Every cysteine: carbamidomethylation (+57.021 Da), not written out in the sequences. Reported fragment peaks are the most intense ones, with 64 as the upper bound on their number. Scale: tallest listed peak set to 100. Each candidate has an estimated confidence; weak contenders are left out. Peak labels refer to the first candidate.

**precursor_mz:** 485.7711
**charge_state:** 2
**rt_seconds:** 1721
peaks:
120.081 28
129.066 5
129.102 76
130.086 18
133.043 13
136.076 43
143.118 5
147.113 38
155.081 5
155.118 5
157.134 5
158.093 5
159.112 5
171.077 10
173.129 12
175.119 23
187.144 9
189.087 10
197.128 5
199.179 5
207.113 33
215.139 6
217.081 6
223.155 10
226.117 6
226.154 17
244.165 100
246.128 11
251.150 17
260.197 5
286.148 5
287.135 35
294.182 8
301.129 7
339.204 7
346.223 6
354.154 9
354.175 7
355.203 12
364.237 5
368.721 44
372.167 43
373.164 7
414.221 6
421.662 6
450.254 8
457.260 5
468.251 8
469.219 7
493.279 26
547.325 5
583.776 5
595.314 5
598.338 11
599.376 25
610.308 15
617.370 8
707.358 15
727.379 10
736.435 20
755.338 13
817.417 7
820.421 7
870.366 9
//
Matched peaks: 129.102 y1-H2O, 130.086 y1-NH3, 136.076 Imm-Y, 147.113 y1, 207.113 a2, 223.155 internal HL-CO, 226.154 y2-H2O, 244.165 y2, 251.150 internal HL, 301.129 internal YH, 354.154 b3-H2O, 364.237 internal HLL, 368.721 y6^2, 372.167 b3, 450.254 y7^2, 493.279 internal HLLE, 598.338 b5, 599.376 y5, 727.379 b6, 736.435 y6
ID: AYHLLEPK
Reliability: 0.99
Modified residues: none; Molecular formula: C46H71N11O12; Intensity explained: 59%; Backbone bonds with an ion: 6 of 7; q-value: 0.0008; Protein match: Complement C4B (Chido/Rodgers blood group) (LOC127366977, A0A8C4ES51); Residues: 1352-1359

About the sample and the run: Sample species: Dicentrarchus labrax. Experimental condition: material: blood serum. The protease here was trypsin. Instrument of acquisition: Orbitrap Exploris 480.